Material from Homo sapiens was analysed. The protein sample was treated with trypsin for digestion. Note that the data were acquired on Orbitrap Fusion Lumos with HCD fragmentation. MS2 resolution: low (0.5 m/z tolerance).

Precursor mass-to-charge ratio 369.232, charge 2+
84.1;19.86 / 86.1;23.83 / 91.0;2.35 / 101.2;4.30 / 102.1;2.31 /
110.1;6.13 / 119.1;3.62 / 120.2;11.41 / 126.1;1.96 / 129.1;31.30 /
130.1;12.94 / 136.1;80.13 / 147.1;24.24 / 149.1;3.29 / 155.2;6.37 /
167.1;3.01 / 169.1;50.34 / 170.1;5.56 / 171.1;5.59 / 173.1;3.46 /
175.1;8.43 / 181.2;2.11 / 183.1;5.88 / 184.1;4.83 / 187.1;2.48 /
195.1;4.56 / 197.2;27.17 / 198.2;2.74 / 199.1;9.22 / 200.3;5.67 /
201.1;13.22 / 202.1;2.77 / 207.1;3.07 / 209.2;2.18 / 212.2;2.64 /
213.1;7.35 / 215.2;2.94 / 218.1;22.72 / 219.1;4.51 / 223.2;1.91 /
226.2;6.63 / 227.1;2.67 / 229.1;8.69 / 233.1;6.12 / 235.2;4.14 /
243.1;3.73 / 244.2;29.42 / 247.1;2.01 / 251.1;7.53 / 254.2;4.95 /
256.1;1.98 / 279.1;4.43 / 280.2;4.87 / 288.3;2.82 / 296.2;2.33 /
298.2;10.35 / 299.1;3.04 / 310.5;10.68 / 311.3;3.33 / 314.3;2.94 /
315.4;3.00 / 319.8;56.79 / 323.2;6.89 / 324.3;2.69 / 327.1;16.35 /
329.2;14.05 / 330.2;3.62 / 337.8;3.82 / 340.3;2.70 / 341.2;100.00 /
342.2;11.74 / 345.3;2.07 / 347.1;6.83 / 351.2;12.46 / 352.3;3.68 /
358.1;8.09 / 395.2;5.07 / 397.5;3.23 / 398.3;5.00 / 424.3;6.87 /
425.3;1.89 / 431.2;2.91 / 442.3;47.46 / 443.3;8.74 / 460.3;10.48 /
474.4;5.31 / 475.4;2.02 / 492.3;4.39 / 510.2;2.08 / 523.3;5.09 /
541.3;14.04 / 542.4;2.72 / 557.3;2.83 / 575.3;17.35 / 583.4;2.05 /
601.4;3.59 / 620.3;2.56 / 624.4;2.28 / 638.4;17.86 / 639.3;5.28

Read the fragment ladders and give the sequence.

Precursor neutral mass is 736.449 Da (m/z 369.232, charge state 2+).

With water plus a proton (19.018) as the starting point, the y ladder from the C-terminus reads:
y1 147.1: +128.1 = K/Q
y2 244.2: +97.1 = P
y3 341.2: +97.0 = P
y4 442.3: +101.1 = T
y5 541.3: +99.0 = V
y6 638.4: +97.1 = P
From the last y ion to the intact peptide (MH+): 99.1 = V

The b series goes from the N-terminus, and its starting value is a proton (1.007):
b2 197.2: +196.2 = a gap consistent with P + V
b3 296.2: +99.0 = V

The peptide matched here is VPVTPPK; its mass is calculated as 736.448 Da. The steps do not tell K from Q, so the letters chosen there are not shown by the ladders.

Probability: 99%
Annotation: 147.1 y1 | 244.2 y2 | 341.2 y3 | 442.3 y4 | 541.3 y5 | 638.4 y6 | 319.8 y6++ | 197.2 b2 | 296.2 b3 | 129.1 y1-H2O | 226.2 y2-H2O | 323.2 y3-H2O | 424.3 y4-H2O | 523.3 y5-H2O | 169.1 a2 | 443.3 y4 isotope | 542.4 y5 isotope | 639.3 y6 isotope